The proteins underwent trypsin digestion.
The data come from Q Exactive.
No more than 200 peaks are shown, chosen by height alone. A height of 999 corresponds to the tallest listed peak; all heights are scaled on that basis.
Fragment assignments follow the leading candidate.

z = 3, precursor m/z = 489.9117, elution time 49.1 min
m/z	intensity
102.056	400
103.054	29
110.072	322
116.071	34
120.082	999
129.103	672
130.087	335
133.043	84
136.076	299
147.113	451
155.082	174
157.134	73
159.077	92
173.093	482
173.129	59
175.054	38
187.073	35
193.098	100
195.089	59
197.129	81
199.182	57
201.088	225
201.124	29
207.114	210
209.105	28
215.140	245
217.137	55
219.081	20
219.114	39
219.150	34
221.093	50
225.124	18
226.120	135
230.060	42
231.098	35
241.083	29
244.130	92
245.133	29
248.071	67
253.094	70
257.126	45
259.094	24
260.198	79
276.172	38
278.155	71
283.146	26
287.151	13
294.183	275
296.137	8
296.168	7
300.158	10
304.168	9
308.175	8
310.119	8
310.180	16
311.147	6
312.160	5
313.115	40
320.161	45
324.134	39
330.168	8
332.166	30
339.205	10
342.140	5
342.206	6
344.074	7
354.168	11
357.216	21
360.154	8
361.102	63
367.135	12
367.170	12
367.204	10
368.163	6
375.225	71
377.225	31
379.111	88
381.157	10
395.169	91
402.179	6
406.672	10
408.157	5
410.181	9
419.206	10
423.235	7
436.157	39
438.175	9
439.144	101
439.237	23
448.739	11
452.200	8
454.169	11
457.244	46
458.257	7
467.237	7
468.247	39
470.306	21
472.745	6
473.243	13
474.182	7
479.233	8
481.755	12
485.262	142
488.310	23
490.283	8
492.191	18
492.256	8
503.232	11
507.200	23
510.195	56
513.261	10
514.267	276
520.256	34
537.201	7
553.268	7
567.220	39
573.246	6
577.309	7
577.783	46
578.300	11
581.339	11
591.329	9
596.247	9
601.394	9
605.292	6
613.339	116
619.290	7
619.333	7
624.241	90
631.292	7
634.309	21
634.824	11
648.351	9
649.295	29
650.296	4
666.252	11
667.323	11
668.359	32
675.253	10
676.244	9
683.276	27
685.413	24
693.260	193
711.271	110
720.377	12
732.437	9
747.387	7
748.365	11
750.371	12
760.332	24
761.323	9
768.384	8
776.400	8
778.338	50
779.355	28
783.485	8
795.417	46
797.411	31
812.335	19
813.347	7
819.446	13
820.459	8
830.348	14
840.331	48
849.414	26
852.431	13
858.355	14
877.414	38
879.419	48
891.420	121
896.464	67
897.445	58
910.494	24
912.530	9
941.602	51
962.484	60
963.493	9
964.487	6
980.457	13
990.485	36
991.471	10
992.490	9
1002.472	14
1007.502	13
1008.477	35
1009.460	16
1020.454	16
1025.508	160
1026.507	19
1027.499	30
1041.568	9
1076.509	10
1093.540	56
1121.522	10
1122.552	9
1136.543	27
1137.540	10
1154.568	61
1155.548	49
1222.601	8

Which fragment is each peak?
y1 +K (147.113), y2 +M (278.155), y3 +V (377.225), y4 +D (492.256), y5 +R (648.351), y6 +F (795.417), y7 +T (896.464), y7^2+ (448.739), y8 +E (1025.508), y8^2+ (513.261), y9 +E (1154.568), y9^2+ (577.783), y10^2+ +L (634.309), b2 +AE (201.088), y1-18 (129.103), y1-17 (130.087), y8-18 (1007.502), y8-17 (1008.477), y9-18 (1136.543), a2 (173.093), FRD internal (419.206), TFRD internal (520.256), imm E (102.056), imm F (120.082), y8 M+1 (1026.507), y9-18 M+1 (1137.540)

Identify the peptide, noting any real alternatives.
AELEETFRDVMK (secure)
Probably mixed in: DAAHDGGSFVGYFK [z=3] - b2 (187.073), y2 (294.183), b4 (395.169), y3 (457.244), b5 (510.195), y4 (514.267), b6 (567.220), y5 (613.339), b7 (624.241), b8 (711.271), y10 (1076.509)